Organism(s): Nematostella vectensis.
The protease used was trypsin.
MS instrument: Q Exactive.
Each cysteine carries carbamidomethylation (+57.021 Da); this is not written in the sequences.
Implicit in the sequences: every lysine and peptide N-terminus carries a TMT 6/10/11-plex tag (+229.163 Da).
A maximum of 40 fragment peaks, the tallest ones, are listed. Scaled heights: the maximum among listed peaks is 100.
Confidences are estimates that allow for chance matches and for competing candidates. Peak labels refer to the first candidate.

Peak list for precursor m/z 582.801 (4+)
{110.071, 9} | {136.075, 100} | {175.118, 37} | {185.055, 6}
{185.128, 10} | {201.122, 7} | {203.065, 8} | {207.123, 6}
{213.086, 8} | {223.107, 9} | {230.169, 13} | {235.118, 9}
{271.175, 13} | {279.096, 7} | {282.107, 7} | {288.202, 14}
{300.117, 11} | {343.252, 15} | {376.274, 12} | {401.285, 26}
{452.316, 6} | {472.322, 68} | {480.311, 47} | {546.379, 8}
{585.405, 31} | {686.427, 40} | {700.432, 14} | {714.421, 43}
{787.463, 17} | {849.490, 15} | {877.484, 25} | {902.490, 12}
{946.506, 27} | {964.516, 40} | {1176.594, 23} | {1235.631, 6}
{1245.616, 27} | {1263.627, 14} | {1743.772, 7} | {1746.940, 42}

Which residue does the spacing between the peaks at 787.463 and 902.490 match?
The spacing of 115.027 matches aspartate (D), whose residue mass is 115.027.

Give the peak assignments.
mz,ion
175.118,y1 +R
288.202,y2 +I
401.285,y3 +L
472.322,y4 +A
585.405,y5 +I
700.432,y6 +D
787.463,y7 +S
902.490,y8 +D
343.252,b1 +I
480.311,b2 +H
714.421,b4 +PH
877.484,b5 +Y
964.516,b6 +S
1176.594,b8 +PD
1263.627,b9 +S
1743.772,b13
271.175,y2-NH3
946.506,b6-H2O
1245.616,b9-H2O
452.316,a2
686.427,a4
849.490,a5
1235.631,a9
185.055,internal-DS-H2O
185.128,internal-IA
203.065,internal-DS
207.123,internal-HP-CO
213.086,internal-PD
235.118,internal-HP
279.096,internal-YD
282.107,internal-SPD-H2O
300.117,internal-SPD
110.071,imm(H)
136.075,imm(Y)
230.169,intact tag

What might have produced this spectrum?
IHPHYSPDSYDSDIALIR
Probability: 99%

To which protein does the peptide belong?
Peptidase S1 domain-containing protein (NEMVEDRAFT_v1g164017, A7RXZ9), residues 64 to 81.

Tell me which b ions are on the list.
b1, b2, b4, b5, b6, b8, b9 and b13.

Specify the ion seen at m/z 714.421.
m/z 714.421: b4, the first 4 residues (IHPH), charge 1+.

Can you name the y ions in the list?
y1, y2, y3, y4, y5, y6, y7 and y8.